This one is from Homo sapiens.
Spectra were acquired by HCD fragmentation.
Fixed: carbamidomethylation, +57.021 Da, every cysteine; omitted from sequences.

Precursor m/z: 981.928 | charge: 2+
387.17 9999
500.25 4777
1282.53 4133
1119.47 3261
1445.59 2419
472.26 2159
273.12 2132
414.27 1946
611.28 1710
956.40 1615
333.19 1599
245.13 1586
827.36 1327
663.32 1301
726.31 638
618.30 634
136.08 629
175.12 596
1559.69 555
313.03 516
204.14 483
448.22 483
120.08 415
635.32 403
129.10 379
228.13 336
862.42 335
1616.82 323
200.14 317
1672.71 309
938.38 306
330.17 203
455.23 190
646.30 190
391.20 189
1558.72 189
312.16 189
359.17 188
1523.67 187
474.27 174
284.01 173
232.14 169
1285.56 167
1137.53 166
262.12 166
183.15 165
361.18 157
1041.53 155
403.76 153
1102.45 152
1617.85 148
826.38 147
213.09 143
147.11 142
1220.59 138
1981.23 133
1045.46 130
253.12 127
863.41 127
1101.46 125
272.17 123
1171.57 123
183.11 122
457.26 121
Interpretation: [Acetyl]-TFNLYYYETDYDTGR - 99%
Molecular formula: C90H119N19O31
Backbone bonds with an ion: 12 of 14
Organism: Homo sapiens
Order taken from the database: T1-F2, N3-L4
Matched peaks: 120.08 -> immonium F; 136.08 -> immonium Y; 175.12 -> y1; 200.14 -> int(NL-CO); 228.13 -> int(NL); 232.14 -> y2; 262.12 -> int(FN); 273.12 -> b2-H2O; 333.19 -> y3; 387.17 -> b3-H2O; 391.20 -> int(NLY); 448.22 -> y4; 500.25 -> b4-H2O; 611.28 -> y5; 663.32 -> b5-H2O; 726.31 -> y6; 826.38 -> b6-H2O; 827.36 -> y7; 956.40 -> y8; 1101.46 -> y9-H2O; 1102.45 -> y9-NH3; 1119.47 -> y9; 1282.53 -> y10; 1445.59 -> y11; 1672.71 -> y13